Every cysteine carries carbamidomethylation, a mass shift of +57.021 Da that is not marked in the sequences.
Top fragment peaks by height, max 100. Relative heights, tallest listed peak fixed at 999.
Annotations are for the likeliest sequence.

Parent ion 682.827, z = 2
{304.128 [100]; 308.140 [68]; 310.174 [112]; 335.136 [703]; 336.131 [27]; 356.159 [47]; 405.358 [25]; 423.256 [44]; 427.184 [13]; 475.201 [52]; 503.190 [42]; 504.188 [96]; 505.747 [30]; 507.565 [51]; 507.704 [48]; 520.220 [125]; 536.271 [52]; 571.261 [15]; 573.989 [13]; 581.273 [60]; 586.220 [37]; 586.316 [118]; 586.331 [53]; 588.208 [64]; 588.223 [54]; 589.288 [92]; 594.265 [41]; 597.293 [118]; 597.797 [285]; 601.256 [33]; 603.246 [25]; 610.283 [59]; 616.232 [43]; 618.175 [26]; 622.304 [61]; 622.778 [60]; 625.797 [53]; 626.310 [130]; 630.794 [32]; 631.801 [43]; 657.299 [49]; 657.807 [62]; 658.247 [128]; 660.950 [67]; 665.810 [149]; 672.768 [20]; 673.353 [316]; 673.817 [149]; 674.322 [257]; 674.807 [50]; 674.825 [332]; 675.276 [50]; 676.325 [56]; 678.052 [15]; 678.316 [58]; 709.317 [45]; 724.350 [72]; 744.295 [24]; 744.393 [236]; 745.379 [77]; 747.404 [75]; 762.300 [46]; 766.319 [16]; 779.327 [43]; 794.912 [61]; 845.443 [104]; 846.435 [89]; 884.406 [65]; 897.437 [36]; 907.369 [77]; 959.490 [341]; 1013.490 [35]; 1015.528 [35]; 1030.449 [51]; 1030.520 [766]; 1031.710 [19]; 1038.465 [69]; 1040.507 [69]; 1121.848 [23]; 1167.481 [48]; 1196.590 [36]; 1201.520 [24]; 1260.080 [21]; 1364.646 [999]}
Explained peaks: 1364.646 [parent] | 1030.520 [y9] | 335.136 [b3] | 959.490 [y8] | 674.825 [parent-NH3^2+ 13C] | 673.353 [y5] | 674.322 [parent-NH3^2+] | 744.393 [y6] | 673.817 [parent-H2O^2+] | 520.220 [b5] | 586.316 [y4] | 597.293 [y10^2+] | 310.174 [y2] | 845.443 [y7] | 1038.465 [b10-NH3] | 625.797 [y11^2+] | 675.276 [b7-NH3] | 762.300 [b8-NH3] | 423.256 [y3] | 779.327 [b8] | 503.190 [b5-NH3] | 1013.490 [y9-NH3] | 603.246 [b6-H2O] | 1201.520 [b11-NH3]
Likeliest peptide: NGYANTASYLYK
Probability correct: 0.99
Competing matches: none
Molecular formula: C62H89N15O20; Calculated mass: 1363.6408 Da; Precursor neutral mass: 1363.639 Da; Residues whose order the peaks leave open: Y11-K12

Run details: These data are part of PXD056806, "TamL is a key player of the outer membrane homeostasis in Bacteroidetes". Source organism: Flavobacterium johnsoniae. Sample details: medium: CYE medium. Digest: trypsin. Spectra from timsTOF Pro.